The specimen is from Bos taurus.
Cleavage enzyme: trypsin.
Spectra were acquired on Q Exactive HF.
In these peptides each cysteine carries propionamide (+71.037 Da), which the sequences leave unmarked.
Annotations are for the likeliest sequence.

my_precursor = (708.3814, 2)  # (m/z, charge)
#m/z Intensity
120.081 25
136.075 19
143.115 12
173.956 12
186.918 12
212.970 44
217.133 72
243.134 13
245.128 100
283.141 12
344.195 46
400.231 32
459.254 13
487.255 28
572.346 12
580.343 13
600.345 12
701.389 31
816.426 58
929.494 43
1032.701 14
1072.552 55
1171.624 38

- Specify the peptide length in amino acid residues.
  Its length is 13 residues.

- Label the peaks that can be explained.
  400.231 is y4; 701.389 is y7; 929.494 is y9; 1072.552 is y10; 1171.624 is y11; 245.128 is b2; 344.195 is b3; 487.255 is b4; 600.345 is b5; 816.426 is b7; 217.133 is a2; 572.346 is a5; 243.134 is internal VE[Methyl]; 120.081 is immonium F

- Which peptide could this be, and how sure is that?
  PFVE[Methyl]LDTSLPAGR
How sure: fairly confident
Runners-up: none found